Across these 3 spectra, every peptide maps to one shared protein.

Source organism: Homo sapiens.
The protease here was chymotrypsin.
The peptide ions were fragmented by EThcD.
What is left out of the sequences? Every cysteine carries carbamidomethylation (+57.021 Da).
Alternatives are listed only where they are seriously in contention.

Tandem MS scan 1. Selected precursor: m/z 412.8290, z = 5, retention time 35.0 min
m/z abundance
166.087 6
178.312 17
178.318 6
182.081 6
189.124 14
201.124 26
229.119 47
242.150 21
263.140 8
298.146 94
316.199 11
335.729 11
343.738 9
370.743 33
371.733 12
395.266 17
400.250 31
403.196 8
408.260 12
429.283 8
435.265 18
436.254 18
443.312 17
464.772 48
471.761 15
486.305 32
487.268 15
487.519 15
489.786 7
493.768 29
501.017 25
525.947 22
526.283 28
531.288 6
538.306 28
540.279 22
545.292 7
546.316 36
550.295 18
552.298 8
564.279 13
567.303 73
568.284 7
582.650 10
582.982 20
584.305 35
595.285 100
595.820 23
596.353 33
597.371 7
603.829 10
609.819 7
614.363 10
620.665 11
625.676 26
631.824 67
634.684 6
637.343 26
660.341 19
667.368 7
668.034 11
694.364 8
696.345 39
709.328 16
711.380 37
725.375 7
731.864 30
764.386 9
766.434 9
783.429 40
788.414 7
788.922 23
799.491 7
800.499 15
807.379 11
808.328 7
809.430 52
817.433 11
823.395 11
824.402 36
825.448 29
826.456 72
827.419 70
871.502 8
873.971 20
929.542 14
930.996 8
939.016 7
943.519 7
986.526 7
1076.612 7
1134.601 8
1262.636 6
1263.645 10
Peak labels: y6++ = 343.738 | y7++ +E = 408.260 | y9++ +FE = 546.316 | y10++ +D = 603.829 | y13+++ +QKE = 531.288 | y14+++ +G = 550.295 | z4+ = 443.312 | z6++ +AR = 335.729 | z7+ +E = 799.491 | z7++ = 400.250 | z8++ +E = 464.772 | z9++ +F = 538.306 | z10++ +D = 595.820 | z11++ +E = 660.341 | z13++ +QK = 788.414 | z13+++ = 525.947 | z15+++ +IG = 582.650 | z16+++ +N = 620.665 | c3+ +LAN = 316.199 | c4+ +I = 429.283 | c5+ +G = 486.305 | c6+ +Q = 614.363 | c7++ +K = 371.733 | c8+ +E = 871.502 | c8++ = 436.254 | c9+ +D = 986.526 | c9++ = 493.768 | c10++ +F = 567.303 | c11+ +E = 1262.636 | c11++ = 631.824 | c12++ +E = 696.345 | c13++ +A = 731.864 | c14+++ +R = 540.279 | c15++ +K = 873.971 | c15+++ = 582.982 | c16+++ +K = 625.676 | z7+H+ = 800.499 | z8+H+ = 929.542 | z9+H+ = 1076.612 | z13+++ isotope = 526.283 | c11+ isotope = 1263.645
Peptide matches:
  LANIGQKEDFEEARKKAL | confident, 99%

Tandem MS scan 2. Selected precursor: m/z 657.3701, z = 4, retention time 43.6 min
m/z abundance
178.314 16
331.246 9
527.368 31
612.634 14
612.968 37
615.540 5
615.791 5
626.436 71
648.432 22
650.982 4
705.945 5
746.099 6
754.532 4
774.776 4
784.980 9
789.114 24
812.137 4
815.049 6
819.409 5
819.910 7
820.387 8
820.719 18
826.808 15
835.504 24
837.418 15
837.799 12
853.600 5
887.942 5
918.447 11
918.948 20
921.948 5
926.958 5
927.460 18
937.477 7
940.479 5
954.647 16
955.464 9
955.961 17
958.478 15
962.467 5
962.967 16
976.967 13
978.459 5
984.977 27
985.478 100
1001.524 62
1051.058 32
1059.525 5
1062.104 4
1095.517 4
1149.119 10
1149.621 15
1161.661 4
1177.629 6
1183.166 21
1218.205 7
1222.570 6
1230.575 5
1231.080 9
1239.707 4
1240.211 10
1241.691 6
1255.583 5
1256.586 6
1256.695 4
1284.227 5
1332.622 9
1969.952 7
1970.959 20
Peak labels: z8+ = 958.478 | z9+ +T = 1059.525 | z12+ +DGT = 1332.622 | z15++ +NVK = 837.418 | z16++ +T = 887.942 | z17++ +V = 937.477 | z18++ +K = 1001.524 | z19++ +V = 1051.058 | z21++ +VP = 1149.119 | z22++ +G = 1177.629 | c3+ +KKG = 331.246 | c5+ +VP = 527.368 | c6+ +V = 626.436 | c7+ +K = 754.532 | c8+ +V = 853.600 | c9+ +T = 954.647 | c12++ +NVK = 648.432 | c13++ +D = 705.945 | c15++ +GT = 784.980 | c16++ +T = 835.504 | c20++ = 1062.104 | c21+++ +L = 746.099 | c22++ +E = 1183.166 | c22+++ = 789.114 | c23++ +L = 1239.707 | c23+++ = 826.808 | z21++ isotope = 1149.621 | c23++ isotope = 1240.211
Peptide matches:
  KKGVPVKVTNVKDGTTHQTSLELF | confident, 99%

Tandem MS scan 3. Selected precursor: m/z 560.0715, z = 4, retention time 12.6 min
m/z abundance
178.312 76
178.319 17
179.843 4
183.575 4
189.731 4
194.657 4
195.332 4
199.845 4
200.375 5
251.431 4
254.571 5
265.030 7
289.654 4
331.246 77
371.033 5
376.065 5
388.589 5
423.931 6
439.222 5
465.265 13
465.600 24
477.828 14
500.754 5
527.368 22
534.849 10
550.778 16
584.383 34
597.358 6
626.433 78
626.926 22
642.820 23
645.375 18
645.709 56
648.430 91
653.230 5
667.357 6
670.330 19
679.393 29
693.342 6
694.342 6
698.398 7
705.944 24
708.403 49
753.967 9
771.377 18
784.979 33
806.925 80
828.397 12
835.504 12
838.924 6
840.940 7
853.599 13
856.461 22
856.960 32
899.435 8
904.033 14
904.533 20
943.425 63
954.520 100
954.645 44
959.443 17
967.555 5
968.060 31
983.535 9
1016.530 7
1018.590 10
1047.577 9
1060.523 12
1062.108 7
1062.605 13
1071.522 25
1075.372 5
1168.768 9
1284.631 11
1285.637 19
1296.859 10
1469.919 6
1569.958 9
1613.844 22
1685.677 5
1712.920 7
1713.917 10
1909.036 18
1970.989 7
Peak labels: y9+ = 959.443 | z6+ = 670.330 | z7+ +T = 771.377 | z8+ +G = 828.397 | z9+ +D = 943.425 | z10+ +K = 1071.522 | z12+ +NV = 1284.631 | z12++ = 642.820 | z13++ +T = 693.342 | z15++ +KV = 806.925 | z16++ +V = 856.461 | z18++ +VP = 954.520 | c3+ +KKG = 331.246 | c5+ +VP = 527.368 | c6+ +V = 626.433 | c8+ +KV = 853.599 | c9+ +T = 954.645 | c9++ = 477.828 | c10++ +N = 534.849 | c11++ +V = 584.383 | c12++ +K = 648.430 | c13++ +D = 705.944 | c15++ +GT = 784.979 | c16++ +T = 835.504 | c17++ +H = 904.033 | c18++ +Q = 968.060 | c18+++ = 645.709 | c19++ +T = 1018.590 | c19+++ = 679.393 | c20++ +S = 1062.108 | c20+++ = 708.403 | z12+H+ = 1285.637 | z15+H+ = 1613.844 | z16+H+ = 1712.920 | z18+H+ = 1909.036 | z16++ isotope = 856.960 | c17++ isotope = 904.533 | c20++ isotope = 1062.605 | z16+H+ isotope = 1713.917
Peptide matches:
  KKGVPVKVTNVKDGTTHQTSL | confident, 99%

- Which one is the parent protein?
  Argininosuccinate synthase (ASS1, P00966).

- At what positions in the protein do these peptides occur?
  LANIGQKEDFEEARKKAL (35-52), KKGVPVKVTNVKDGTTHQTSL (228-248), KKGVPVKVTNVKDGTTHQTSLELF (228-251).

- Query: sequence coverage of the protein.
  Residues covered: 42; residues in the protein: 412; coverage: 10%.